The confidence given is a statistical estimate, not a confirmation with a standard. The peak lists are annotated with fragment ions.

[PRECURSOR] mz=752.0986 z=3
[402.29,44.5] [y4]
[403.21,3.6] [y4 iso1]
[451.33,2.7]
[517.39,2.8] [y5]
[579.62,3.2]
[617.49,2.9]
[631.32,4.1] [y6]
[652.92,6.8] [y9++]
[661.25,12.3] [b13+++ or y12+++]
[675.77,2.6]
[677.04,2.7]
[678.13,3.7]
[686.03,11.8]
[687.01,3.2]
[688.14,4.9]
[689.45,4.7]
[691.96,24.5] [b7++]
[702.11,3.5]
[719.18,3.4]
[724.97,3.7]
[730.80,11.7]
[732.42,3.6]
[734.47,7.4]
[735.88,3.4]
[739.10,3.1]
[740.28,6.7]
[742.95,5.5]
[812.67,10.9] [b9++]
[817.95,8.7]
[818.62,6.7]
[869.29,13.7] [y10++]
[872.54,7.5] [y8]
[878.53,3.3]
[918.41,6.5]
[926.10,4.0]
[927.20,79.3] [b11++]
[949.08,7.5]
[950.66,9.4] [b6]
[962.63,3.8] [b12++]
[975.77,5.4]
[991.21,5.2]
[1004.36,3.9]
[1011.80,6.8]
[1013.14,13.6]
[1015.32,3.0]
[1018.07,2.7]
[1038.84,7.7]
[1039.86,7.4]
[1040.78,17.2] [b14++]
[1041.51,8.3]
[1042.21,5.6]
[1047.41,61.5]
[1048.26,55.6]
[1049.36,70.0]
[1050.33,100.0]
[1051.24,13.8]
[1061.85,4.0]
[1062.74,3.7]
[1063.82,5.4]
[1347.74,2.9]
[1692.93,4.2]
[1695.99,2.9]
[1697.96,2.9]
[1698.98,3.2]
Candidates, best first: {"SGEMIK(tmtpro)K(tmtpro)IQNDAGVR": "near certain"}
Elemental formula: C84[13C]14H170N24[15N]4O29S
Calculated mass: 2253.2760 Da
Bond coverage: 8 of 14
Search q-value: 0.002
Protein's organism: Homo sapiens
Neutral mass: 2253.274 Da
Stretches of unproven order: S1-I5, I8-Q9, G13-V14

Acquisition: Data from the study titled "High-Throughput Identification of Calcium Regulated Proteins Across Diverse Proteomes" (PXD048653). The biological material was derived from Homo sapiens. Conditions of this sample: strain: HEK293T; material: cell lysate, soluble fraction after heating; treatment: thermal gradient 42-62 °C (PISA); fraction: 3. Peptides were generated by digestion with trypsin. Spectra were acquired by CID fragmentation; the instrument was Orbitrap Eclipse. Fragment masses are of low resolution, good to about 0.5 m/z.